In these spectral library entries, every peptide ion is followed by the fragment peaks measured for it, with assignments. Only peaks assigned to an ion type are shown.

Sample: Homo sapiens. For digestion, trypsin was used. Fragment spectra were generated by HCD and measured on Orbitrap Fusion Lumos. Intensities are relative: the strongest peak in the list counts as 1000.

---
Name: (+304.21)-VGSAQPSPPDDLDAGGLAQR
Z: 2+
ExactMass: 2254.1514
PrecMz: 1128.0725
ms2:
  - mz: 175.119
    intensity: 445
    ion: "y1"
  - mz: 305.214
    intensity: 282
    ion: "tag ion"
  - mz: 376.288
    intensity: 106
    ion: "a1"
  - mz: 404.283
    intensity: 402
    ion: "b1"
  - mz: 461.304
    intensity: 98
    ion: "b2"
  - mz: 548.336
    intensity: 166
    ion: "b3"
  - mz: 619.374
    intensity: 302
    ion: "b4"
  - mz: 672.379
    intensity: 797
    ion: "y7"
  - mz: 719.438
    intensity: 169
    ion: "a5"
  - mz: 747.432
    intensity: 987
    ion: "b5"
  - mz: 900.489
    intensity: 453
    ion: "y9"
  - mz: 931.517
    intensity: 307
    ion: "b7"
  - mz: 1015.516
    intensity: 383
    ion: "y10"
  - mz: 1119.080
    intensity: 156
    ion: "p-H2O 2+"
  - mz: 1227.597
    intensity: 120
    ion: "y12"
  - mz: 1324.648
    intensity: 577
    ion: "y13"
  - mz: 1355.672
    intensity: 135
    ion: "b11"
  - mz: 1508.733
    intensity: 1000
    ion: "y15"
  - mz: 1619.763
    intensity: 105
    ion: "y16-NH3"
  - mz: 1851.880
    intensity: 223
    ion: "y19"
Probability: 90%

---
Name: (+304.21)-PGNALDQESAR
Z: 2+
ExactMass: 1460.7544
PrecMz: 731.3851
ms2:
  - mz: 158.092
    intensity: 50
    ion: "y1-NH3"
  - mz: 175.119
    intensity: 211
    ion: "y1"
  - mz: 229.129
    intensity: 26
    ion: "y2-NH3"
  - mz: 246.156
    intensity: 33
    ion: "y2"
  - mz: 305.214
    intensity: 152
    ion: "tag ion"
  - mz: 316.161
    intensity: 52
    ion: "y3-NH3"
  - mz: 333.188
    intensity: 226
    ion: "y3"
  - mz: 459.289
    intensity: 47
    ion: "b2"
  - mz: 462.230
    intensity: 42
    ion: "y4"
  - mz: 572.278
    intensity: 94
    ion: "y5-H2O"
  - mz: 573.262
    intensity: 53
    ion: "y5-NH3"
  - mz: 573.332
    intensity: 129
    ion: "b3"
  - mz: 590.289
    intensity: 1000
    ion: "y5"
  - mz: 616.376
    intensity: 28
    ion: "a4"
  - mz: 644.369
    intensity: 211
    ion: "b4"
  - mz: 688.290
    intensity: 26
    ion: "y6-NH3"
  - mz: 705.316
    intensity: 80
    ion: "y6"
  - mz: 722.379
    intensity: 98
    ion: "p-H2O 2+"
  - mz: 722.873
    intensity: 154
    ion: "p-NH3 2+"
  - mz: 757.452
    intensity: 150
    ion: "b5"
  - mz: 818.400
    intensity: 75
    ion: "y7"
  - mz: 872.480
    intensity: 380
    ion: "b6"
  - mz: 889.437
    intensity: 93
    ion: "y8"
  - mz: 986.454
    intensity: 47
    ion: "y9-NH3"
  - mz: 1000.537
    intensity: 66
    ion: "b7"
  - mz: 1003.481
    intensity: 65
    ion: "y9"
  - mz: 1060.500
    intensity: 112
    ion: "y10"
  - mz: 1129.582
    intensity: 97
    ion: "b8"
  - mz: 1216.612
    intensity: 51
    ion: "b9"
Probability: 99%

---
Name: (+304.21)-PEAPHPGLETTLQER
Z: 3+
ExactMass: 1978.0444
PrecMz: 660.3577
ms2:
  - mz: 110.071
    intensity: 145
    ion: "imm(H)"
  - mz: 155.081
    intensity: 130
    ion: "int. PG"
  - mz: 175.119
    intensity: 122
    ion: "y1"
  - mz: 207.123
    intensity: 111
    ion: "int. PH-CO"
  - mz: 235.118
    intensity: 101
    ion: "int. PH"
  - mz: 268.165
    intensity: 70
    ion: "int. PGL"
  - mz: 305.214
    intensity: 86
    ion: "tag ion"
  - mz: 397.207
    intensity: 58
    ion: "int. PGLE"
  - mz: 418.733
    intensity: 154
    ion: "b5 2+"
  - mz: 495.769
    intensity: 49
    ion: "b7 2+"
  - mz: 531.310
    intensity: 290
    ion: "b2"
  - mz: 545.304
    intensity: 47
    ion: "y4"
  - mz: 552.311
    intensity: 35
    ion: "b8 2+"
  - mz: 563.298
    intensity: 37
    ion: "y10-H2O 2+"
  - mz: 572.304
    intensity: 181
    ion: "y10 2+"
  - mz: 574.352
    intensity: 73
    ion: "a3"
  - mz: 602.347
    intensity: 1000
    ion: "b3"
  - mz: 616.833
    intensity: 33
    ion: "b9 2+"
  - mz: 646.351
    intensity: 110
    ion: "y5"
  - mz: 699.400
    intensity: 104
    ion: "b4"
  - mz: 747.399
    intensity: 233
    ion: "y6"
  - mz: 808.464
    intensity: 122
    ion: "a5"
  - mz: 836.458
    intensity: 263
    ion: "b5"
  - mz: 876.441
    intensity: 234
    ion: "y7"
  - mz: 989.526
    intensity: 103
    ion: "y8"
  - mz: 1046.547
    intensity: 338
    ion: "y9"
  - mz: 1126.583
    intensity: 50
    ion: "y10-NH3"
  - mz: 1143.599
    intensity: 905
    ion: "y10"
  - mz: 1280.658
    intensity: 56
    ion: "y11"
  - mz: 1377.711
    intensity: 71
    ion: "y12"
  - mz: 1378.714
    intensity: 81
    ion: "y12 iso1"
Probability: 99%